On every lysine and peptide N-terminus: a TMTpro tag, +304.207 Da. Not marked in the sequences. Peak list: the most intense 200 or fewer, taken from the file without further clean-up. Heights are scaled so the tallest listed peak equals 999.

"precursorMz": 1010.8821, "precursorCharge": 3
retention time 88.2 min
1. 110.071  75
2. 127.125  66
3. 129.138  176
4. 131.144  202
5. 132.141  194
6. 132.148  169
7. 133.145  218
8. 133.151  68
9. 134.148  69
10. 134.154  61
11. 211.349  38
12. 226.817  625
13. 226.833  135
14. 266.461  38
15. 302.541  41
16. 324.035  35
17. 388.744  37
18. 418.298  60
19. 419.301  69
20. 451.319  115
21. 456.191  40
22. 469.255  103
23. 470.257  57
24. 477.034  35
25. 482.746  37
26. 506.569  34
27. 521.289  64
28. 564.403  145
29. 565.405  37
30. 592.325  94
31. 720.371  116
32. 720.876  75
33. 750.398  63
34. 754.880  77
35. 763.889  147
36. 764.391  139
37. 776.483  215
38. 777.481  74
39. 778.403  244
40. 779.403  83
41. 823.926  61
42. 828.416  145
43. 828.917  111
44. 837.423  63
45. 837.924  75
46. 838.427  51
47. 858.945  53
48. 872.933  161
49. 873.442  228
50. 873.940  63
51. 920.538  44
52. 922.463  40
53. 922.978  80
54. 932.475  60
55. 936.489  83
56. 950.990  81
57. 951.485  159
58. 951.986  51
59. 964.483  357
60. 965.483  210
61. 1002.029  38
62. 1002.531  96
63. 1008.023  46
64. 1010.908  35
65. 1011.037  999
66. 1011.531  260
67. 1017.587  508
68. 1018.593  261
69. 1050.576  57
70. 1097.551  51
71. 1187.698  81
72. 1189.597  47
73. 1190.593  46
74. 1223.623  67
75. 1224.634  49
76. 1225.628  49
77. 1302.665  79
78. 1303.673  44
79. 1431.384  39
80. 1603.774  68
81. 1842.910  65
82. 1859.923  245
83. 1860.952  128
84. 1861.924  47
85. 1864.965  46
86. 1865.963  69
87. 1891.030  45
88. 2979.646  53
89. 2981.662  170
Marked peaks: 110.071: H immonium | 127.125: reporter | 129.138: reporter | 131.144: reporter | 132.141: reporter | 132.148: reporter | 133.145: reporter | 133.151: reporter | 134.148: reporter | 134.154: reporter | 388.744: y4++ | 451.319: y1 | 521.289: b2 | 564.403: y2 | 565.405: y2 isotope | 592.325: b3 | 720.371: b9++ | 720.876: b9++ isotope | 754.880: b10-H2O++ | 763.889: b10++ | 764.391: b10++ isotope | 776.483: y4 | 777.481: y4 isotope | 778.403: b4 | 779.403: b4 isotope | 828.416: b11-H2O++ | 828.917: b11-H2O++ isotope | 837.423: b11++ | 837.924: b11++ isotope | 838.427: b11++ 2nd isotope | 872.933: b12++ | 873.442: b12++ isotope | 873.940: b12++ 2nd isotope | 920.538: y6 | 936.489: a5 | 950.990: b14++ | 951.485: b14++ isotope | 951.986: b14++ 2nd isotope | 964.483: b5 | 965.483: b5 isotope | 1017.587: y7 | 1018.593: y7 isotope | 1187.698: y9 | 1189.597: b7 | 1190.593: b7 isotope | 1302.665: b8 | 1303.673: b8 isotope
Sequence: SEAWWPQLHSFAVGLPGSPDLK (confident)
Modified residues: only the fixed ones
Elemental formula: C130[13C]14H214N30[15N]4O37
Calculated mass: 3029.6260 Da
Error: -0.5 ppm
Precursor neutral mass: 3029.624 Da
Order not shown by the fragments: S1-E2, P6-Q7, G17-S18, P19-D20

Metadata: The sample was digested using trypsin. Instrument of acquisition: Orbitrap Fusion Lumos.